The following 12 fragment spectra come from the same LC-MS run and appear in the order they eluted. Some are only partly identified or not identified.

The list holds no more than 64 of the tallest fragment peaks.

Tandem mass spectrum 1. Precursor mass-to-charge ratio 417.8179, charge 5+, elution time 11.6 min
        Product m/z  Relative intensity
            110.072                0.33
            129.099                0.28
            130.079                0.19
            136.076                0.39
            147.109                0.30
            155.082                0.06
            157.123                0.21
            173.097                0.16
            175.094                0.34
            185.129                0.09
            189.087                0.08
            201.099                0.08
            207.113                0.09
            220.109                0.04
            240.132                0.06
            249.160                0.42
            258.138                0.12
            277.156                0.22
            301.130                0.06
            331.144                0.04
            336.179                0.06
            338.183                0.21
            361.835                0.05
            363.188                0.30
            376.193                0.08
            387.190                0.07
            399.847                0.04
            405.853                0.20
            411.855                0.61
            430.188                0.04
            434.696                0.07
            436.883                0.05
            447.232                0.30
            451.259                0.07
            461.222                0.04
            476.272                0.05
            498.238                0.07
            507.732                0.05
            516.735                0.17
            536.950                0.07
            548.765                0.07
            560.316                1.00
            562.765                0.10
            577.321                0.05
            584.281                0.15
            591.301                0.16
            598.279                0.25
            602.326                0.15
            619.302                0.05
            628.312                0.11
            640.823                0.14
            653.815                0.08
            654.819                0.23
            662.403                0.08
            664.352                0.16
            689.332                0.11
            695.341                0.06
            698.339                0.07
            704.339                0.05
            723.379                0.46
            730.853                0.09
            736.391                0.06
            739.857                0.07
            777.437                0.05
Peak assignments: 136.076: immonium Y, 110.072: immonium H, 363.188: y3, 654.819: b11++, 664.352: y6, 591.301: y15+++, 628.312: y11-NH3++, 185.129: b2, 536.950: y14+++, 736.391: y13++, 436.883: b11+++, 777.437: y7, 476.272: y4, 577.321: y5
First choice: LAEYHAKATEH[Carbamidomethyl]LSTLSEK
Confidence: 30%
Alternative assignments: LAEYHAK[Carbamidomethyl]ATEHLSTLSEK 30%; LAEYHAKATE[Carbamidomethyl]HLSTLSEK 10%
The fragments leave the site open.

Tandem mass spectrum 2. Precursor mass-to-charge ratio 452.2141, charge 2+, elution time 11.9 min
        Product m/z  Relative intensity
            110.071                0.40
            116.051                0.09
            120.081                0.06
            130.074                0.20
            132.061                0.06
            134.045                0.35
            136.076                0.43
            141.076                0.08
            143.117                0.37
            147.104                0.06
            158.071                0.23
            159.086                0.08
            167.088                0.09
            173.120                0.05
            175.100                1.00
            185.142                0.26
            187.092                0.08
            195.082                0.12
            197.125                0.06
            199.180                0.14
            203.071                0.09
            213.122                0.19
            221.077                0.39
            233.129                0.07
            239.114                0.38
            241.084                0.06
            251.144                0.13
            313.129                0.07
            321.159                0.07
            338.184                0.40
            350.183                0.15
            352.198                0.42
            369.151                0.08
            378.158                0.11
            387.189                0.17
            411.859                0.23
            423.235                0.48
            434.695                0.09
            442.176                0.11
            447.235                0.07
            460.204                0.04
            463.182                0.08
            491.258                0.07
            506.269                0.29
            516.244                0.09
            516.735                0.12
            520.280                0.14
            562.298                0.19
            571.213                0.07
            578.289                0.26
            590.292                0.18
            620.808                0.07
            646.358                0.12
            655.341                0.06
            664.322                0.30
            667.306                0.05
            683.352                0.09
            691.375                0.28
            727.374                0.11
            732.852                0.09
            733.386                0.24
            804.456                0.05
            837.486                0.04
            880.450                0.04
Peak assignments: 423.235: b4, 136.076: immonium Y, 352.198: b3, 110.071: immonium H, 221.077: y2, 239.114: b2, 134.045: y1, 683.352: b6, 463.182: y4-H2O
First choice: THLAPYSD
Confidence: 99%
Alternative assignments: nothing close

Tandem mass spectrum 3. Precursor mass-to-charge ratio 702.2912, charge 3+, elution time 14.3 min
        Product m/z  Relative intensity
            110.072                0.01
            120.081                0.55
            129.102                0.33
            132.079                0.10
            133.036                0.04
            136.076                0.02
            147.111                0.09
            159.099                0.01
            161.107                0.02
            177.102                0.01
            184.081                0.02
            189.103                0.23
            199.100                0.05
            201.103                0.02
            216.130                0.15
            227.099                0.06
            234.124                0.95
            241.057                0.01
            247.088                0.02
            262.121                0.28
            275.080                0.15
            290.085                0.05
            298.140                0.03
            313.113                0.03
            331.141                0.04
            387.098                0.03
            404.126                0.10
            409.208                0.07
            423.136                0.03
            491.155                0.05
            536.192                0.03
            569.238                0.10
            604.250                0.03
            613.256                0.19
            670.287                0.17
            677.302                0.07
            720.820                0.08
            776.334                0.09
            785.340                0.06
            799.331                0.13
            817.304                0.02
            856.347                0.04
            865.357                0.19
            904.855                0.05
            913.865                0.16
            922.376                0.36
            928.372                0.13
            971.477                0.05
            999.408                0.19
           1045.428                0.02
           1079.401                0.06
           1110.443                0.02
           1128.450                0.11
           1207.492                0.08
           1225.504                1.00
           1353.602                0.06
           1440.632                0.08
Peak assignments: 1225.504: y10, 234.124: a2, 120.081: immonium F, 129.102: y1-H2O, 262.121: b2, 865.357: y14++, 613.256: y10++, 999.408: y8, 670.287: y5, 275.080: NC[Carbamidomethyl] internal, 799.331: y6, 928.372: y7, 1128.450: y9, 569.238: y4, 404.126: NC[Carbamidomethyl]E internal, 147.111: y1, 776.334: y13-H2O++, 1440.632: y12, 720.820: y12++, 1207.492: y10-H2O, 677.302: y11++, 409.208: y3, 785.340: y13++, 1353.602: y11, 491.155: NC[Carbamidomethyl]ES internal, 856.347: y14-H2O++, 298.140: PEA internal, 604.250: y10-H2O++, 536.192: b4, 423.136: C[Carbamidomethyl]FD internal, 1110.443: y9-H2O, 247.088: NC[Carbamidomethyl]-CO internal
First choice: [Carbamidomethyl]-GFNC[Carbamidomethyl]ESKPEAEETC[Carbamidomethyl]FDK
Confidence: 60%
Alternative assignments: nothing close

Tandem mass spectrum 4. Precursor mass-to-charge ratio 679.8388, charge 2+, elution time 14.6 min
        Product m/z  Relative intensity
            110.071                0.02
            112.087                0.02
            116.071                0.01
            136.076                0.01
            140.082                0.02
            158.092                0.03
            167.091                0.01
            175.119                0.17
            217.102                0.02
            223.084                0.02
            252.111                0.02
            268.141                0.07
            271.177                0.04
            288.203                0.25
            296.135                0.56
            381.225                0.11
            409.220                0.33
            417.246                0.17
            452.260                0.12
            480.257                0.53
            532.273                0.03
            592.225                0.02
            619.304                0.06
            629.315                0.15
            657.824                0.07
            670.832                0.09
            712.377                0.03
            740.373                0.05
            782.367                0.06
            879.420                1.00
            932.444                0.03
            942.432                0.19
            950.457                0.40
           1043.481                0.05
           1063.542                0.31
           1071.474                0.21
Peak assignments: 879.420: y7, 296.135: b2, 480.257: b4, 950.457: y8, 409.220: b3, 1063.542: y9, 288.203: y2, 1071.474: b9, 942.432: b8, 417.246: y3, 175.119: y1, 629.315: y10++, 452.260: a4, 381.225: a3, 670.832: prec-H2O++, 268.141: a2, 782.367: y6, 619.304: y5, 1043.481: a9, 740.373: b6, 271.177: y2-NH3, 712.377: a6, 158.092: y1-NH3, 932.444: y8-H2O, 532.273: y4, 110.071: immonium H, 592.225: PYSDE internal, 112.087: immonium R-NH3, 136.076: immonium Y
First choice: TH[Carbamidomethyl]LAPYSDELR
Confidence: 50%
Alternative assignments: [Carbamidomethyl]-THLAPYSDELR 25%
The fragments leave the site open.

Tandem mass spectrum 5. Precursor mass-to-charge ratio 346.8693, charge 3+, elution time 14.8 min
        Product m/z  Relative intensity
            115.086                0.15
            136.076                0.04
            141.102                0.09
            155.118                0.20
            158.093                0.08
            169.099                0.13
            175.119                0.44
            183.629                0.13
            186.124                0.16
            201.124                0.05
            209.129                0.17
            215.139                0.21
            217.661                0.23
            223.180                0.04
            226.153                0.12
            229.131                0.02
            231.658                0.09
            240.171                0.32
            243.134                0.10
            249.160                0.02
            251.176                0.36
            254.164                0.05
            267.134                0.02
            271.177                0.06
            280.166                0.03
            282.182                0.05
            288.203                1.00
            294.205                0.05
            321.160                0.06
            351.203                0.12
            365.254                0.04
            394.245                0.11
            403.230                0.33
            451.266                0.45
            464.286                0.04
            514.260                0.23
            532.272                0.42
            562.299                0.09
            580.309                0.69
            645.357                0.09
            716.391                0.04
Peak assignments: 288.203: y2, 175.119: y1, 532.272: y4, 403.230: y3, 514.260: y4-H2O, 215.139: LE-CO internal, 209.129: b2-NH3, 226.153: b2, 394.245: b4, 243.134: LE internal, 645.357: y5, 158.093: y1-NH3, 271.177: y2-NH3, 282.182: PAL internal, 716.391: y6
First choice: [Delta:H(2)C(2)]-AKPALEDLR
Confidence: 75%
Alternative assignments: nothing close

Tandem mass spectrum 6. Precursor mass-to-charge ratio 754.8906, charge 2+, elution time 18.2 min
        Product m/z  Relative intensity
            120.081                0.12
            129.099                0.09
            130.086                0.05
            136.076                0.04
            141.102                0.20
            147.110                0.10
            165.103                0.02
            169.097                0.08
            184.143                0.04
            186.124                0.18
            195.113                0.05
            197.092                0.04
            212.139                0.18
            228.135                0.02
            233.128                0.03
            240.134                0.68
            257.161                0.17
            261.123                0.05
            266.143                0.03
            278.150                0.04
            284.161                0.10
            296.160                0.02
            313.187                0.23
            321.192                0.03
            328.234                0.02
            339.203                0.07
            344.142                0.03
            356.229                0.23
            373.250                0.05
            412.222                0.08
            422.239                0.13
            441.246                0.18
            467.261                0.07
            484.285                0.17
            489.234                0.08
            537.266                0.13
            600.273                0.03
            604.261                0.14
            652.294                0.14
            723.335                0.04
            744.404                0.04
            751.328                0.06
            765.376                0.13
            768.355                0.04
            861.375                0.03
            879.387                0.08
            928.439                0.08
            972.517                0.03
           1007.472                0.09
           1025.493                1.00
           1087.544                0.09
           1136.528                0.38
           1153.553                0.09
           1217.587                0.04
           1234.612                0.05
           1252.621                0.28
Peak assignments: 1025.493: y8, 240.134: b2-NH3, 1136.528: y9-NH3, 1252.621: y10, 356.229: b3, 484.285: b4, 257.161: b2, 652.294: y5, 604.261: PYLDD internal, 422.239: y3, 765.376: y6, 537.266: y4, 120.081: immonium F, 1087.544: b9, 1153.553: y9, 928.439: y7, 489.234: PYLD internal, 339.203: b3-NH3, 467.261: b4-NH3, 751.328: PYLDDF internal, 1234.612: b10, 130.086: y1-NH3, 261.123: PY internal, 1217.587: b10-NH3, 744.404: b6, 136.076: immonium Y, 233.128: PY-CO internal, 972.517: b8, 228.135: VQ internal, 328.234: a3
First choice: AK[Carbamidomethyl]VQPYLDDFQK
Confidence: 45%
Alternative assignments: [Carbamidomethyl]-AKVQPYLDDFQK 30%
The fragments leave the site open.

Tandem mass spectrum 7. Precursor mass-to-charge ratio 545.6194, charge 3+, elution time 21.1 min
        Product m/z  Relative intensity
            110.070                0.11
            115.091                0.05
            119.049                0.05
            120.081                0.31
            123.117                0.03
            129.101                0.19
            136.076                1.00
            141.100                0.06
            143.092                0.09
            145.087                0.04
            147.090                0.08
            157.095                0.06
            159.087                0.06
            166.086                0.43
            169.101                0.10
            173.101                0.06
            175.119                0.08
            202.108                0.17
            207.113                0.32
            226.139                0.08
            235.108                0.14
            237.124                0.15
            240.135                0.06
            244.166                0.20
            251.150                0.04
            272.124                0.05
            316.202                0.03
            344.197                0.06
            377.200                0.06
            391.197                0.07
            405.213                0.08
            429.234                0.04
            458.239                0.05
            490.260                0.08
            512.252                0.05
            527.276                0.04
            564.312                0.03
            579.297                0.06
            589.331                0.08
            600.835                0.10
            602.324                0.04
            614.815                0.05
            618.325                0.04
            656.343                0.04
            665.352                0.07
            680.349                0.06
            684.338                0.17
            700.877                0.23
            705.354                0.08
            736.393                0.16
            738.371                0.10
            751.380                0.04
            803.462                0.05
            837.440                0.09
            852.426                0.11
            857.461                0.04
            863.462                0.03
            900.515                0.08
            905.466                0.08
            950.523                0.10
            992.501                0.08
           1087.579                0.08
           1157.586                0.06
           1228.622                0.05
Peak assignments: 136.076: immonium Y, 207.113: a2, 700.877: y11++, 244.166: y2, 129.101: y1-H2O, 736.393: y12++, 235.108: b2, 110.070: immonium H, 950.523: y7, 600.835: y9++, 738.371: y5, 837.440: y6, 1087.579: y8, 665.352: y10++, 272.124: AAE internal, 251.150: LH internal
First choice: YAAELHLVH[Carbamidomethyl]WNPK
Confidence: 70%
Alternative assignments: nothing close

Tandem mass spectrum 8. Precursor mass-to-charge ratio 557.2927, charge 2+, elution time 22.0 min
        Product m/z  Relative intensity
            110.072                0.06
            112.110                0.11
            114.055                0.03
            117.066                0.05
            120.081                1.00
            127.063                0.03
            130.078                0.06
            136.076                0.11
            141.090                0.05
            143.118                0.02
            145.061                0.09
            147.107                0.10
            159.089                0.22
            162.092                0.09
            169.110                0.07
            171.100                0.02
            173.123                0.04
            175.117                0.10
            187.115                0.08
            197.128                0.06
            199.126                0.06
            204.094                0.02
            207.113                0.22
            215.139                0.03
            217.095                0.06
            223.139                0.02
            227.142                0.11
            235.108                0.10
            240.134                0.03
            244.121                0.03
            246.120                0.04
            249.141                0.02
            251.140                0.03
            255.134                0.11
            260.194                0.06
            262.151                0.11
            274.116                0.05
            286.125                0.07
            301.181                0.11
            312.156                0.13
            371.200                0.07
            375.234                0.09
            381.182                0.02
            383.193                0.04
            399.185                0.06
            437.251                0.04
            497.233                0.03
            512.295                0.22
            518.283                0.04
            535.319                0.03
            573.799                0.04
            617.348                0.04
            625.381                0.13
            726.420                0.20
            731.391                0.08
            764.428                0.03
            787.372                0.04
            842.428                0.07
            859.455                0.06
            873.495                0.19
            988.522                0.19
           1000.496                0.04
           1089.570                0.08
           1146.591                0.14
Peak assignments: 227.142: a2, 255.134: b2, 112.110: a1, 731.391: y6, 842.428: y7-NH3, 260.194: y2, 859.455: y7, 518.283: y4, 617.348: y5, 383.193: b3, 497.233: b4
First choice: [Delta:H(2)C(2)]-IDQNVEELK
Confidence: 35%
Alternative assignments: nothing close

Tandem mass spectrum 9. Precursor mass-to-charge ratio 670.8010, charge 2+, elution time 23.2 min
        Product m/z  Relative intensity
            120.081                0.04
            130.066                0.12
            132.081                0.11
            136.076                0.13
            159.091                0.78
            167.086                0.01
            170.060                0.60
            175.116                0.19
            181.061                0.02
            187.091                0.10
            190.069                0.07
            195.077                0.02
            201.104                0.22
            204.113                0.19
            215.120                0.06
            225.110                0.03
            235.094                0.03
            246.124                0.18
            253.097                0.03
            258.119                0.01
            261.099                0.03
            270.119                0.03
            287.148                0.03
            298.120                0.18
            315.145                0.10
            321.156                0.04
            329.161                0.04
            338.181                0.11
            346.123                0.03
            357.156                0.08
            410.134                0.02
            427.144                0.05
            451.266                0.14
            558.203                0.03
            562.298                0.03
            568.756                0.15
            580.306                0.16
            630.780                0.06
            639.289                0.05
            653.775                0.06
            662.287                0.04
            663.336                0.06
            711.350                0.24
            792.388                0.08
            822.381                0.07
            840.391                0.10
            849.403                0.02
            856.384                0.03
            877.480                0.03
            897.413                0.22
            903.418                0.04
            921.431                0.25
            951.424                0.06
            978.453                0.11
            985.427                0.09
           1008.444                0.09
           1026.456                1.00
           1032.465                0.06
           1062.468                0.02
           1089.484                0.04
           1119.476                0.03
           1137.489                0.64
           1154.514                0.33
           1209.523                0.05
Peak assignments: 1026.456: y7, 159.091: immonium W, 1137.489: y8-NH3, 1154.514: y8, 711.350: y5, 175.116: y1, 298.120: b2-NH3, 580.306: y4, 568.756: y8-H2O++, 451.266: y3, 136.076: immonium Y, 338.181: y2, 840.391: y6, 315.145: b2, 1008.444: y7-H2O, 822.381: y6-H2O, 321.156: y2-NH3, 662.287: prec-NH3++, 287.148: a2, 562.298: y4-H2O
First choice: WQE[Carbamidomethyl]EMELYR
Confidence: 65%
Alternative assignments: WQEE[Carbamidomethyl]MELYR 10%
The fragments leave the site open.

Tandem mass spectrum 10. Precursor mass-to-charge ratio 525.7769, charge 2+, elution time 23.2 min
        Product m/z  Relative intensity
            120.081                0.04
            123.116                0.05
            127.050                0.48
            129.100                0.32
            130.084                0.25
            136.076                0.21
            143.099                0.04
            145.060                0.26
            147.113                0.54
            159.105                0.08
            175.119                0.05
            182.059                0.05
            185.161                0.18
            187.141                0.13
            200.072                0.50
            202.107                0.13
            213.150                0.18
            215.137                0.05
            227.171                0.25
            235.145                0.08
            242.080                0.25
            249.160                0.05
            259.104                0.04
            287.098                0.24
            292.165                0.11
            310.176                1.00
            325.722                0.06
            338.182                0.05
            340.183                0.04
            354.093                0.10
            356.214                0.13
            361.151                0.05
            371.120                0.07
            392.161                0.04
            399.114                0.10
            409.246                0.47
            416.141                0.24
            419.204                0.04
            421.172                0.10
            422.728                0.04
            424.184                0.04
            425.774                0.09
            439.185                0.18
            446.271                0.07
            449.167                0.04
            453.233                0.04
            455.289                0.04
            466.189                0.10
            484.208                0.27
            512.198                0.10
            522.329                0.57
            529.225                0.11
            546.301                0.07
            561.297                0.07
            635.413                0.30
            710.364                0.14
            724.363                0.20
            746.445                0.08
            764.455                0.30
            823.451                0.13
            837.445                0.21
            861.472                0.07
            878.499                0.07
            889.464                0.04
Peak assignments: 310.176: y2, 522.329: y4, 147.113: y1, 409.246: y3, 635.413: y5, 764.455: y6, 145.060: a1, 130.084: y1-NH3, 287.098: b2, 416.141: b3, 136.076: immonium Y, 529.225: b4, 292.165: y2-H2O, 399.114: b3-NH3, 512.198: b4-NH3, 746.445: y6-H2O, 861.472: y7-NH3, 878.499: y7, 259.104: a2, 455.289: ELLV internal
First choice: [Carbamidomethyl]-DNELLVYK
Confidence: 80%
Alternative assignments: D[Carbamidomethyl]NELLVYK 10%
The fragments leave the site open.

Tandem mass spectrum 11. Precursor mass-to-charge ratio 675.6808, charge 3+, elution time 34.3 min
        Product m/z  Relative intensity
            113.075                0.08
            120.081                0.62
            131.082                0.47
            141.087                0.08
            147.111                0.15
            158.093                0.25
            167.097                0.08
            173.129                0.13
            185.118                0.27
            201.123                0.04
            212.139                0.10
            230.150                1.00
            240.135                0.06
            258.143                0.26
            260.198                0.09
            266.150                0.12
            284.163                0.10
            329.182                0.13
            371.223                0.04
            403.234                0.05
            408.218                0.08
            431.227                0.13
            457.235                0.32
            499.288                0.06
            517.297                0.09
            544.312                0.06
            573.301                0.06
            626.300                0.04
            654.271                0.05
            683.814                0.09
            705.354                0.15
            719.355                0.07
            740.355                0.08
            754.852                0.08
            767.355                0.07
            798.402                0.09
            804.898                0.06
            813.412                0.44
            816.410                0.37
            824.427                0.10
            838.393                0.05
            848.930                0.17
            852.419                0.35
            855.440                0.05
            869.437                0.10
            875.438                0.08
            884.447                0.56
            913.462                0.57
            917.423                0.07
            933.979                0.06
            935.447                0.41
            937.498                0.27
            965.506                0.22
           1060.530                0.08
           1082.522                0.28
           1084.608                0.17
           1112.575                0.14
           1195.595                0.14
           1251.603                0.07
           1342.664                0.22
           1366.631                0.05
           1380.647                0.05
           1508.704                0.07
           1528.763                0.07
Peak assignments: nothing assigned
First choice: no reliable match

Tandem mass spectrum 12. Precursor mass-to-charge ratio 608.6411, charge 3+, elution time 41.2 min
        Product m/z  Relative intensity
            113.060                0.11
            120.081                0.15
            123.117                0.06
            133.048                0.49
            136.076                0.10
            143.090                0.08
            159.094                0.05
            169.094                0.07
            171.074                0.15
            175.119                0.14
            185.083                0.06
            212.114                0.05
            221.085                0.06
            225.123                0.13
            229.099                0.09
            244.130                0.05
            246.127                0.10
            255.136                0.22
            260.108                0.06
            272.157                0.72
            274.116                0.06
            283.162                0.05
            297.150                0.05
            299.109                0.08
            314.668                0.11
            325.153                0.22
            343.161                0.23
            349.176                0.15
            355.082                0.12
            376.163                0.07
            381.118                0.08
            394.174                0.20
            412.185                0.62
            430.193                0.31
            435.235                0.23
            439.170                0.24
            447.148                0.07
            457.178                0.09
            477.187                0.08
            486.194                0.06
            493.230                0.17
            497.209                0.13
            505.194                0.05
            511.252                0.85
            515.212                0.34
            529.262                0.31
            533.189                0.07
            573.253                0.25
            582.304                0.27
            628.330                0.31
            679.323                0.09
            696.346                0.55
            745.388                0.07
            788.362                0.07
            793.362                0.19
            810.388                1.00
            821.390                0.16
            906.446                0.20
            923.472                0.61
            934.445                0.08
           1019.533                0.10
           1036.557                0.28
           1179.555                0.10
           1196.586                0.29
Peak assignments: 810.388: y6, 511.252: b6-H2O, 412.185: b5-H2O, 923.472: y7, 696.346: y5, 529.262: b6, 628.330: b7, 430.193: b5, 1196.586: y9, 1036.557: y8, 582.304: y4, 435.235: y3, 343.161: b4, 325.153: b4-H2O, 906.446: y7-NH3, 793.362: y6-NH3, 171.074: b2, 120.081: immonium F, 175.119: y1, 1019.533: y8-NH3, 1179.555: y9-NH3, 136.076: immonium Y, 679.323: y5-NH3, 376.163: NNF internal, 788.362: b8, 260.108: VC[Carbamidomethyl] internal, 244.130: a3
First choice: [Delta:H(2)C(2)]-SGTASVVC[Carbamidomethyl]LLNNFYPR
Confidence: 80%
Alternative assignments: nothing close

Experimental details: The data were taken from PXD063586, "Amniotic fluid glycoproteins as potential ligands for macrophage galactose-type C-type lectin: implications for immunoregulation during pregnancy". Species of origin: Homo sapiens. The study tests whether human amniotic fluid glycoproteins bind the macrophage galactose-type C-type lectin (MGL, CLEC10A), a possible immunoregulatory route during pregnancy. Amniotic fluid proteins were isolated by MGL pull-down and by the GalNAc-binding lectins WFL and VVL, and identified by LC-MS/MS. MGL-isolated proteins were also separated by gel into fractions. The sample: material: amniotic fluid. Protease used: trypsin. Data were collected on Orbitrap Exploris 480.